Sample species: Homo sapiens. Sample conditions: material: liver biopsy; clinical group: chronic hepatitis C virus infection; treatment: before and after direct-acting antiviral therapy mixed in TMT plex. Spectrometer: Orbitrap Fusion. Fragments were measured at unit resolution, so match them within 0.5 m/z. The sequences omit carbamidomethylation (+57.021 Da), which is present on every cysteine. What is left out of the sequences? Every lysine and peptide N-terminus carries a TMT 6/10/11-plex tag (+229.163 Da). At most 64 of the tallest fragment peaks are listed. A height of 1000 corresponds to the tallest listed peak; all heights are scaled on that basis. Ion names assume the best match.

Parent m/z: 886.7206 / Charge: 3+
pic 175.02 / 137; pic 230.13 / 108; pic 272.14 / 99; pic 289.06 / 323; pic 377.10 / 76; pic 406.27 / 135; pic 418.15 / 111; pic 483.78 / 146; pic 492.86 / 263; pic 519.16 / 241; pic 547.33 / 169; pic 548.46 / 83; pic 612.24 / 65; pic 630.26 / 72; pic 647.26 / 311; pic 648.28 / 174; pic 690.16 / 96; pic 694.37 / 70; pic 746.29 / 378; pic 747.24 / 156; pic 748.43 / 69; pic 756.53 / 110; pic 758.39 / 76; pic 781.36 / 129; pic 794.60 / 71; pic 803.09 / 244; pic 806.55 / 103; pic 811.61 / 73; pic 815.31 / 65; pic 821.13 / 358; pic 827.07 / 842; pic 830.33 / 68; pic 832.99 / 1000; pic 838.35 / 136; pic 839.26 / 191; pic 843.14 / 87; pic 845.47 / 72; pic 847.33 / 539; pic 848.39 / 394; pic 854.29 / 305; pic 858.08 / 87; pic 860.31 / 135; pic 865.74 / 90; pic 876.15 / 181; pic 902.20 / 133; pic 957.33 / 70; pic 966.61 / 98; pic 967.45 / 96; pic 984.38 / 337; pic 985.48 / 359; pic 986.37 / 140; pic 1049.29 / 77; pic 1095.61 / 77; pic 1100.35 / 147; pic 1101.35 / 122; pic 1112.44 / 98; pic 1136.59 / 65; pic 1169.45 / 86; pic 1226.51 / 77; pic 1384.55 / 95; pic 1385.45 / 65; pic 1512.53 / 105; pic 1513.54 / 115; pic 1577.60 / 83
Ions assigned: 175.02: y1, 272.14: y2-NH3, 289.06: y2, 377.10: b1, 418.15: y3, 492.86: y8++ or y12-H2O+++, 519.16: y4, 630.26: y5-NH3, 647.26: y5, 648.28: y5 13C, 746.29: y6, 747.24: y6 13C, 756.53: y13-H3PO4++, 758.39: b4, 845.47: b5, 847.33: y7, 854.29: p-H3PO4+++, 902.20: b6 or y16-H3PO4++, 984.38: y8, 1049.29: b7, 1112.44: y9, 1136.59: b18-H3PO4++, 1226.51: y10
Matches: {"M(ox)FSFSGFDS(ph)TNQHTVQTENR": "70%", "M(ox)FSFSGFDST(ph)NQHTVQTENR": "15%", "M(ox)FSFS(ph)GFDSTNQHTVQTENR": "5%", "M(ox)FS(ph)FSGFDSTNQHTVQTENR": "5%"}
Protein match: DnaJ homolog subfamily B member 9 (DNAJB9, Q9UBS3); Observed mass: 2657.140 Da